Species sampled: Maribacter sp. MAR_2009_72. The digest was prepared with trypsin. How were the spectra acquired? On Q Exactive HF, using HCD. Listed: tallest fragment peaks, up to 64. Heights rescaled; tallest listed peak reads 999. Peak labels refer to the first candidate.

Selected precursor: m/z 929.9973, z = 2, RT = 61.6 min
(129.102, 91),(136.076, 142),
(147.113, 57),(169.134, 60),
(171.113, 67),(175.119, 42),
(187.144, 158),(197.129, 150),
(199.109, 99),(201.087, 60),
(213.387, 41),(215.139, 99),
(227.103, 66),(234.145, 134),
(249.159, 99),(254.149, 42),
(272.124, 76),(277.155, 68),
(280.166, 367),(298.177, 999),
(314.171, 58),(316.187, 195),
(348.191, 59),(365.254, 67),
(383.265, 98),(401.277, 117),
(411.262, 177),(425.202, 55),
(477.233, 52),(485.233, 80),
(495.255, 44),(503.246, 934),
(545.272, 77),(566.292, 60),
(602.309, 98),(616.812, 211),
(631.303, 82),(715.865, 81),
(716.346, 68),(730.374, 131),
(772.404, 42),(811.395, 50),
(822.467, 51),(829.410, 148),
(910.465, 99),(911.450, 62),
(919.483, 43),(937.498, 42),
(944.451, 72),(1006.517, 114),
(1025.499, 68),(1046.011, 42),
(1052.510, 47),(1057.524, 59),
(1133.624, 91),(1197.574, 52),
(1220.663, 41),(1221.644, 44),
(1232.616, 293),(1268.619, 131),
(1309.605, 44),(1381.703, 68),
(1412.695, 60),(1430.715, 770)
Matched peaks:
147.113 → y1
234.145 → y2
503.246 → y5
602.309 → y6
919.483 → y9
1006.517 → y10
1232.616 → y12
616.812 → y12 2+
1430.715 → y14
715.865 → y14 2+
772.404 → y15 2+
215.139 → b2
316.187 → b3
129.102 → y1-H2O
485.233 → y5-H2O
495.255 → y10-NH3 2+
1412.695 → y14-H2O
197.129 → b2-H2O
298.177 → b3-H2O
411.262 → b4-H2O
187.144 → a2
171.113 → int PT-CO
199.109 → int PT
227.103 → int PE
254.149 → int VPG
425.202 → int PTPE
Possible peptides:
#1 LTTIPTPESGFLVPGDSK	secure
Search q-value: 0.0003